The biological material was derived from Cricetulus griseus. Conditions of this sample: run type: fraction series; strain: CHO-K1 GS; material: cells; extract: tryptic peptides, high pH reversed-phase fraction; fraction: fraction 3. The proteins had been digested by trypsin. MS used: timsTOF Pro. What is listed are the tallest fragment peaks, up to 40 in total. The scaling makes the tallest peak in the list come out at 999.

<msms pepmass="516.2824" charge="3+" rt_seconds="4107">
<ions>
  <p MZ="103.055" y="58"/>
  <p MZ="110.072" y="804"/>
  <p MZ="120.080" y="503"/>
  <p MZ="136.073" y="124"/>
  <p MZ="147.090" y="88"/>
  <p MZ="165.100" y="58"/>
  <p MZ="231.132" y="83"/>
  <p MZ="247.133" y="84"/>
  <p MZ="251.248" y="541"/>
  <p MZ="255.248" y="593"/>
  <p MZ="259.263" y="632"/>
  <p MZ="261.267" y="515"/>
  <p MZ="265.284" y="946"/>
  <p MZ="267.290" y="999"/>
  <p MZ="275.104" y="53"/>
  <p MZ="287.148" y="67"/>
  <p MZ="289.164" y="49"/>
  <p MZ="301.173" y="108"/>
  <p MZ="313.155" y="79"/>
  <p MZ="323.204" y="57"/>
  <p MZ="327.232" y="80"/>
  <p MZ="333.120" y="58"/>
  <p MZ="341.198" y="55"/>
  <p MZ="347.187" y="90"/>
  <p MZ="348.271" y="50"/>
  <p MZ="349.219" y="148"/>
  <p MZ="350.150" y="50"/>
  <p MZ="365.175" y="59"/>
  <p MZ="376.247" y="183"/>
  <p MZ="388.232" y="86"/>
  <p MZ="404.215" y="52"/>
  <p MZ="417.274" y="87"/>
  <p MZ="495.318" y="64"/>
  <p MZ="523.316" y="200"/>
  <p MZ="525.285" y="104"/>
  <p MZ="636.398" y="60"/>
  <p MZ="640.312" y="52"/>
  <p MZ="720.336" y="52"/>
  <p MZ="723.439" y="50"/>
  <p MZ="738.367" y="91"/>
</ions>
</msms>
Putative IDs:
* [TMTpro]-AFLSSPDHVNR, probability 90%
Error: +1.9 ppm
Neutral mass: 1545.825 Da
Annotated peaks:
- 110.07: imm(H)
- 120.08: imm(F)
- 289.16: y(2)
- 376.25: b(1)
- 388.23: y(3)
- 495.32: a(2)
- 523.32: b(2)
- 525.29: y(4)
- 636.40: b(3)
- 640.31: y(5)
- 720.34: y(6)-NH3
- 723.44: b(4)